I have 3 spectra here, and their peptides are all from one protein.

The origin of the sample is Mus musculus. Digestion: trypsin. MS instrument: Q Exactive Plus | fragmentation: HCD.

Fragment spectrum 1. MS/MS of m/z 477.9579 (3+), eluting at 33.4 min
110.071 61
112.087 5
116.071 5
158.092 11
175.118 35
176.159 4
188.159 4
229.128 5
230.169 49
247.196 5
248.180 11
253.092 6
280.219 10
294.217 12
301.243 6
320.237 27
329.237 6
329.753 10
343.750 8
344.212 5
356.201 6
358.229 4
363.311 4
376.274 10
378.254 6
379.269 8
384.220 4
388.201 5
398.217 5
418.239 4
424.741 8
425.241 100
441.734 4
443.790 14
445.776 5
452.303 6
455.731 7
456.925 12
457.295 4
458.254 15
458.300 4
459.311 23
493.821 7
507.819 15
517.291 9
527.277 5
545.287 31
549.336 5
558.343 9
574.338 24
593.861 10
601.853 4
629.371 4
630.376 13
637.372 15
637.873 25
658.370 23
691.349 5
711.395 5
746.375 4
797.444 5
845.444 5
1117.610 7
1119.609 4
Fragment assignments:
175.118  y1 +R
418.239  y4 +TAA
746.375  y7 +AEQ
845.444  y8 +V
294.217  b1++ +[TMT6plex]-K[TMT6plex]
343.750  b2++ +V
379.269  b3++ +A
443.790  b4++ +E
507.819  b5++ +Q
558.343  b6++ +T
593.861  b7++ +A
158.092  y1-NH3
229.128  y2-NH3
549.336  b6-H2O++
112.087  imm(R-NH3)
230.169  whole tag
Peptide: [TMT6plex]-K[TMT6plex]VAEQTAAR (very high)

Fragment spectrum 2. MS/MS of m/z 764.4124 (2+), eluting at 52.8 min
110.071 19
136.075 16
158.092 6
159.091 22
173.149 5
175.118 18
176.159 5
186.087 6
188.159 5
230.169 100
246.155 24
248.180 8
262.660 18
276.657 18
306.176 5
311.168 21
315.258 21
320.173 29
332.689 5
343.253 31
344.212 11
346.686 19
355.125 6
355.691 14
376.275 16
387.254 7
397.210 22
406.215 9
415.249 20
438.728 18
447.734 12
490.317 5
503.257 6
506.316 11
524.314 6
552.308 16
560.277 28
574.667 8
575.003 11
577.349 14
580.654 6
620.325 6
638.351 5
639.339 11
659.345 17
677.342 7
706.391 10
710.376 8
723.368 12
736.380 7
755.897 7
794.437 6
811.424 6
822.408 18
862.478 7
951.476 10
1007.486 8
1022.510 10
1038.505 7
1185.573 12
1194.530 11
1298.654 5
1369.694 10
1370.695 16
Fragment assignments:
376.275  y1 +K[TMT6plex]
490.317  y2 +N
577.349  y3 +S
706.391  y4 +E
862.478  y6 +GV
1022.510  y7 +C[Carbamidomethyl]
1185.573  y8 +Y
343.253  b1 +[TMT6plex]-L
506.316  b2 +Y
723.368  b4 +C[Carbamidomethyl]G
951.476  b6 +VE
1038.505  b7 +S
315.258  a1
638.351  a3
755.897  parent-NH3++
136.075  imm(Y)
230.169  whole tag
Peptide: [TMT6plex]-LYC[Carbamidomethyl]GVESNK[TMT6plex] (very high)

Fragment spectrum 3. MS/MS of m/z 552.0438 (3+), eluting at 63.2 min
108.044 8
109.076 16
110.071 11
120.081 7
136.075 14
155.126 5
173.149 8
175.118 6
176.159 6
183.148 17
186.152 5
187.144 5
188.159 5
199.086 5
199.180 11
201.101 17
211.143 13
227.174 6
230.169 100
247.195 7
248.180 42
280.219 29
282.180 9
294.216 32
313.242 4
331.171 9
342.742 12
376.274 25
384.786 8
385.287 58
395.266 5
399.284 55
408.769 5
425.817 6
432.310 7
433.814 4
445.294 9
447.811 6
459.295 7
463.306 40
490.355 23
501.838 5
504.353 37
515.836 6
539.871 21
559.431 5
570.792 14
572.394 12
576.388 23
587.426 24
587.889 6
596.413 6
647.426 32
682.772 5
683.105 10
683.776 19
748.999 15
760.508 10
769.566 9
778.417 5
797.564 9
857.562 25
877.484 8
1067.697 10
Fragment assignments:
376.274  y1 +K[TMT6plex]
463.306  y2 +S
576.388  y3 +L
647.426  y4 +A
760.508  y5 +L
857.562  y6 +P
1067.697  y8 +PL
587.426  b1 +[TMT6plex]-K[TMT6plex]
294.216  b1++
342.742  b2++ +P
797.564  b3 +L
399.284  b3++
447.811  b4++ +P
504.353  b5++ +L
539.871  b6++ +A
596.413  b7++ +L
445.294  y2-H2O
559.431  a1
769.566  a3
282.180  int. PLA
395.266  int. LPLA
230.169  whole tag
Peptide: [TMT6plex]-K[TMT6plex]PLPLALSK[TMT6plex] (very high)

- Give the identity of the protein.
  Exosome complex component 10 (Exosc10, P56960).

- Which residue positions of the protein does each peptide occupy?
  KPLPLALSK (210-218), LYCGVESNK (409-417), KVAEQTAAR (743-751).

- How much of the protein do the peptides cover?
  The covered part amounts to 27 of 887 residues (3%).